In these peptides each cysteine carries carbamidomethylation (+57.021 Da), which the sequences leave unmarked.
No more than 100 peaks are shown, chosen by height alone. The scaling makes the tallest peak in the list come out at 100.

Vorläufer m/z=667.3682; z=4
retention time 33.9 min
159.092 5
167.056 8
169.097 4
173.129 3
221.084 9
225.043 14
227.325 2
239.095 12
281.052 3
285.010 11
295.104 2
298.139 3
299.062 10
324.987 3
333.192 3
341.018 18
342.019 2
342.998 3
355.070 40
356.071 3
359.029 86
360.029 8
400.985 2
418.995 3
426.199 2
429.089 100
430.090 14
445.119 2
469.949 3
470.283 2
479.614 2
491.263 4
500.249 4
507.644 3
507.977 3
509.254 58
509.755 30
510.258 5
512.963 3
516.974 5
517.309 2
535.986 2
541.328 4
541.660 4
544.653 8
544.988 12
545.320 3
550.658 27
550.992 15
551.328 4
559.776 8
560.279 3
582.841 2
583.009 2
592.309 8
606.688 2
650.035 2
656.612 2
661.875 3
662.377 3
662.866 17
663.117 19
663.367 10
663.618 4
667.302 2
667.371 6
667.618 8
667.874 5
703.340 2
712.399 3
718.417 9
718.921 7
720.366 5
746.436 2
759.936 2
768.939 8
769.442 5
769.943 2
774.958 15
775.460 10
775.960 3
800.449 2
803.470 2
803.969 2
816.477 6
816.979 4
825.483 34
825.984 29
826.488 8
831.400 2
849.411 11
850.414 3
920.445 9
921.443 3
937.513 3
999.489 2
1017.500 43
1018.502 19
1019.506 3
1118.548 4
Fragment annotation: y2 +WK 333.192, y4 +GT 491.263, y5 +T 592.309, y6 +Q 720.366, y7 +E 849.411, y8 +A 920.445, y9 +P 1017.500, y9^2 509.254, y10 +T 1118.548, y10^2 559.776, b8 800.449, b9 +H 937.513, b11^2 +KV 582.841, b13^2 +SA 661.875, b14^2 +L 718.417, b15^2 +L 774.958, b15^3 516.974, b16^2 +T 825.483, b16^3 550.658, b17^3 +P 583.009, b18^3 +A 606.688, y6-NH3 703.340, y7-H2O 831.400, y9-H2O 999.489, y9-H2O^2 500.249, b16-H2O^2 816.477, precursor-H2O^4 662.866, precursor-NH3^4 663.117, precursor^4 667.371, int PA 169.097, int PAE 298.139, int PAEQ 426.199, immonium W 159.092, y9^2+i 509.755, y9^2+2i 510.258, b15^3+i 517.309, b16^3+i 550.992, b16^3+2i 551.328, y10^2+i 560.279, b13^2+i 662.377, precursor-NH3^4+i 663.367, precursor-NH3^4+2i 663.618, precursor^4+i 667.618, precursor^4+2i 667.874, b14^2+i 718.921, b15^2+i 775.460, b15^2+2i 775.960, b16-H2O^2+i 816.979, b16^2+i 825.984, b16^2+2i 826.488, y7+i 850.414, y8+i 921.443, y9+i 1018.502, y9+2i 1019.506
Sequence: KSISAALEHKVSALLTPAEQTGTWK
Estimated probability: 0.99
Modified residues: none | Molecular formula: C119H196N32O37 | Order not fixed by the main ion series: K1-E8, K10-V11, S12-A13, G22-T23, W24-K25

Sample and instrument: The sample: material: plasma. Protease: trypsin. Fragment ions were generated by HCD.